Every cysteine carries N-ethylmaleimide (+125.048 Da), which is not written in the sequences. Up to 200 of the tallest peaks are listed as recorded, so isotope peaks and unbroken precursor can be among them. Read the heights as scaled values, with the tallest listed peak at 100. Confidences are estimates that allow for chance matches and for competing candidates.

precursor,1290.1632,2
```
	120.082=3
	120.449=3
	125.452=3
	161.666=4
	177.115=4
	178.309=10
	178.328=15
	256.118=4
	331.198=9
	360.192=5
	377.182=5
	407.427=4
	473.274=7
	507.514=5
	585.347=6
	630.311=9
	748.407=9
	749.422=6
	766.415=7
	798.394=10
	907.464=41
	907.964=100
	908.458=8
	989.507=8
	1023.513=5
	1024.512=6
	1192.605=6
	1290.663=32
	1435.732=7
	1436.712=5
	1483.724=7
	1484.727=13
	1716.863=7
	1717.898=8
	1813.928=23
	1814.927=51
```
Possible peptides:
#1 LLFQTYPPPSPFPAPQPAPSDPSK (90%)
Mods: none | Theoretical neutral mass: 2578.3108 Da | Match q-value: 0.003 | Observed mass: 2578.312 Da
Labelled peaks:
331.198,y3
630.311,y6
798.394,y8
1023.513,y10
1435.732,y14
1716.863,y17
1813.928,y18
907.464,y18++
766.415,b6
585.347,b5-H2O
748.407,b6-H2O
377.182,internal FQT
120.082,immonium F
1024.512,y10 13C

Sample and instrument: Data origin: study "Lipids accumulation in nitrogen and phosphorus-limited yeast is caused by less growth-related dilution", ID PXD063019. Species in the dataset: Yarrowia lipolytica and Rhodotorula toruloides. The sample: strain: IFO0880; material: cells; method: label-free data-dependent acquisition, Orbitrap Fusion Lumos. Proteins were proteolysed with trypsin. Fragmentation by HCD.